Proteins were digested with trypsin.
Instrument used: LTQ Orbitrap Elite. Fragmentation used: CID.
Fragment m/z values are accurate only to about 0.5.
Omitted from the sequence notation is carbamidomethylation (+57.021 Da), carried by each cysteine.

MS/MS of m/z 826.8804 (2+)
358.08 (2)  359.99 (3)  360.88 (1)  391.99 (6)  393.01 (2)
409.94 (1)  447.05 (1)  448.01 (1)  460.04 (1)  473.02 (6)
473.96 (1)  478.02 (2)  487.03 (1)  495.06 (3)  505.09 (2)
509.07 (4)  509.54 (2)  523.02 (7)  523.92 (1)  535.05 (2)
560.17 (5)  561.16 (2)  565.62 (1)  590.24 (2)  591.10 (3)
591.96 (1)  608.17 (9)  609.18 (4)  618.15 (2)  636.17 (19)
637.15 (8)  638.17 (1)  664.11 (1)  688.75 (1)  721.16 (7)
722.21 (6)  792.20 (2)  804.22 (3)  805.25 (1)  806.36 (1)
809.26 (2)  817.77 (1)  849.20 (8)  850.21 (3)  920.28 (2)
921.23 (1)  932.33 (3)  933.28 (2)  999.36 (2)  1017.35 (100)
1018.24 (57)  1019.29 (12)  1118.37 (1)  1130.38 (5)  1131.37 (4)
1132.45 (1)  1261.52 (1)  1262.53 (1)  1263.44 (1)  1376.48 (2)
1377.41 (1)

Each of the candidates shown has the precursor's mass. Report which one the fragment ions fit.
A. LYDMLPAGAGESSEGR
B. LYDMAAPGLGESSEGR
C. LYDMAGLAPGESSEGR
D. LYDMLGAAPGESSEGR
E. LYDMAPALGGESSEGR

A. The b and y ion matches total 21 for A, 15 for B, 15 for C, 18 for D and 14 for E.

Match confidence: confident, 99%
Explained peaks:
* 535.05 = y5+
* 721.16 = y7+
* 792.20 = y8+
* 849.20 = y9+
* 920.28 = y10+
* 1017.35 = y11+
* 509.07 = y11++
* 1130.38 = y12+
* 391.99 = b3+
* 523.02 = b4+
* 636.17 = b5+
* 804.22 = b7+
* 932.33 = b9+
* 505.09 = b4-H2O+
* 495.06 = a4+
* 608.17 = a5+
* 393.01 = b3+ M+1
* 523.92 = b4+ M+1
* 637.15 = b5+ M+1
* 805.25 = b7+ M+1
* 850.21 = y9+ M+1
* 921.23 = y10+ M+1
* 933.28 = b9+ M+1
* 1018.24 = y11+ M+1
* 1131.37 = y12+ M+1